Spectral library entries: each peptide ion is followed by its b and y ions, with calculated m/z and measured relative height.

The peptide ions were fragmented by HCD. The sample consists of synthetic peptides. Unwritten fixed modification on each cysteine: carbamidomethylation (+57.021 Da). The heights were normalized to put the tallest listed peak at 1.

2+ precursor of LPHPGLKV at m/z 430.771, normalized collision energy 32
'118.09': 0.17 [y1]; '211.14': 0.12 [b2]; '246.18': 0.23 [y2]; '257.17': 0.03 [y5²⁺];
'308.18': 0.01 [b6²⁺]; '325.70': 0.32 [y6²⁺]; '348.20': 0.28 [b3]; '359.27': 0.03 [y3];
'372.23': 0.01 [b7²⁺]; '374.23': 0.22 [y7²⁺]; '416.29': 0.09 [y4]; '502.28': 0.13 [b5];
'513.34': 1.00 [y5]; '615.36': 0.12 [b6]; '650.40': 0.14 [y6]; '743.46': 0.03 [b7];
'747.45': 0.11 [y7]

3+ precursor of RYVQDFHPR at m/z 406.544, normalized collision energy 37
'175.12': 0.46 [y1]; '205.12': 0.18 [y3²⁺]; '272.17': 1.00 [y2]; '278.65': 0.02 [y4²⁺];
'320.17': 0.25 [b2]; '409.23': 0.22 [y3]; '419.24': 0.30 [b3]; '547.30': 0.13 [b4];
'556.30': 0.16 [y4]; '662.33': 0.66 [b5]; '671.33': 0.10 [y5]; '799.38': 0.03 [y6];
'809.39': 0.05 [b6]

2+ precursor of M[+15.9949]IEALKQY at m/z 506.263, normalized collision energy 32
'182.08': 1.00 [y1]; '261.13': 0.40 [b2]; '310.14': 0.22 [y2]; '390.17': 0.24 [b3];
'438.23': 0.44 [y3]; '461.21': 0.24 [b4]; '551.32': 0.16 [y4]; '574.29': 0.10 [b5];
'622.36': 0.19 [y5]; '751.40': 0.44 [y6]; '830.44': 0.08 [b7]; '864.48': 0.08 [y7]

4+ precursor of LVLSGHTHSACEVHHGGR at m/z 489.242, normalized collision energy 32
'175.12': 0.05 [y1]; '213.16': 0.34 [b2]; '213.61': 0.10 [y4²⁺]; '282.14': 0.17 [y5²⁺];
'289.16': 0.16 [y3]; '331.68': 0.12 [y6²⁺]; '426.22': 0.34 [y4]; '476.21': 0.06 [y8²⁺];
'495.56': 0.10 [y13³⁺]; '511.73': 0.05 [y9²⁺]; '514.56': 0.15 [y14³⁺]; '543.57': 0.54 [y15³⁺];
'555.25': 0.17 [y10²⁺]; '563.28': 0.21 [y5]; '581.27': 1.00 [y16³⁺]; '614.29': 0.11 [y17³⁺];
'623.78': 0.25 [y11²⁺]; '662.35': 0.06 [y6]; '674.30': 0.23 [y12²⁺]; '771.34': 0.04 [y14²⁺];
'791.39': 0.07 [y7]; '814.86': 0.13 [y15²⁺]; '951.42': 0.04 [y8]; '1022.46': 0.04 [y9];
'1109.49': 0.06 [y10]; '1246.55': 0.03 [y11]